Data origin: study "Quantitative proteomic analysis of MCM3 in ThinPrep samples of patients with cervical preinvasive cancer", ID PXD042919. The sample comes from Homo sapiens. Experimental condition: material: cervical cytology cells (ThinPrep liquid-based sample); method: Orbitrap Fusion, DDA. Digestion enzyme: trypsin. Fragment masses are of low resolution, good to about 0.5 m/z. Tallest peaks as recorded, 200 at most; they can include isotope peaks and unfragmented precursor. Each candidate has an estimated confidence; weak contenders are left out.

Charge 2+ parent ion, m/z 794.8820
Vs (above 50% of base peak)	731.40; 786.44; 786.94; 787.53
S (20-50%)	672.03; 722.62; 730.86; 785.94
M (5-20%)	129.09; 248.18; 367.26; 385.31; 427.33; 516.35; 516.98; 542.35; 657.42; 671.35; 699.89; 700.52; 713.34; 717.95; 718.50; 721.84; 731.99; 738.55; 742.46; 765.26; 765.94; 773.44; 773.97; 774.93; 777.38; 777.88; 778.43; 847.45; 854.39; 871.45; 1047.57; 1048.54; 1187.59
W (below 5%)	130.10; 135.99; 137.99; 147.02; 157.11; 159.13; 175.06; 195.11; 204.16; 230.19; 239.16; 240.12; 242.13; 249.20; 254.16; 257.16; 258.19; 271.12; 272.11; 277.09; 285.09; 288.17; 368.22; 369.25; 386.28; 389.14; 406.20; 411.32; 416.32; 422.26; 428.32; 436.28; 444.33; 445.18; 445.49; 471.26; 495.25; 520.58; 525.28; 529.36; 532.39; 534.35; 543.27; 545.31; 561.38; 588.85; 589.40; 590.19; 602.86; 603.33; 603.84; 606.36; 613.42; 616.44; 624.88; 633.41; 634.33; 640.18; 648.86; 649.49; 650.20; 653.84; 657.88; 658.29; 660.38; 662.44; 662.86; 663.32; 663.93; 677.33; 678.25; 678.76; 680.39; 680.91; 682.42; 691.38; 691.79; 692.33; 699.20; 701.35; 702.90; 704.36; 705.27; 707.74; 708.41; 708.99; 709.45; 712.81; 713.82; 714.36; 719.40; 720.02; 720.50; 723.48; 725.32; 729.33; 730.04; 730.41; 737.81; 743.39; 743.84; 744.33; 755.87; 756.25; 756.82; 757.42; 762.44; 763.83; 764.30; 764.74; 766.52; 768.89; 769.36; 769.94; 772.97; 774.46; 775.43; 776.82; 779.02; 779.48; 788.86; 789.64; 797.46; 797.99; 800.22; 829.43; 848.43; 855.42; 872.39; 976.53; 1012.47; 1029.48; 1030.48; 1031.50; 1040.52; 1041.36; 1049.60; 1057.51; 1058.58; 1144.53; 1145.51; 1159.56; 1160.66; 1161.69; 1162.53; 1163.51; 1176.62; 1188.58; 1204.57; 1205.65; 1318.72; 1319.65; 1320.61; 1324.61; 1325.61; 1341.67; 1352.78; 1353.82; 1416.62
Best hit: NRRDAEEWFHTK
Confidence in the match: 0.99
Molecular formula: C69H101N23O21; Theoretical neutral mass: 1587.7542 Da; Precursor error: -3.0 ppm; Matched intensity: 19%; Bonds covered: 8 of 11; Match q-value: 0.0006; Source protein: Keratin, type I cytoskeletal 13 (KRT13, P13646)
Assignments: y2 at 248.18, b2-NH3 at 254.16, b2 at 271.12, y3-H2O at 367.26, y3 at 385.31, y3 M+1 at 386.28, b3 at 427.33, b4-NH3 at 525.28, y4 at 532.39, b4 at 542.35, b4 M+1 at 543.27, b10++ at 671.35, y5 at 718.50, y5 M+1 at 719.40, b6-NH3 at 725.32, b6 at 742.46, b6 M+1 at 743.39, prec-H2O++ at 785.94, y6 at 847.45, y6 M+1 at 848.43, b7-NH3 at 854.39, b7-NH3 M+1 at 855.42, b7 at 871.45, b7 M+1 at 872.39, b8-NH3 at 1040.52, b8-NH3 M+1 at 1041.36, y8 at 1047.57, b8 at 1057.51, b8 M+1 at 1058.58, y9-H2O at 1144.53, y9-NH3 at 1145.51, y9 at 1162.53, y9 M+1 at 1163.51, b9-NH3 at 1187.59, b9-NH3 M+1 at 1188.58, b9 at 1204.57, b9 M+1 at 1205.65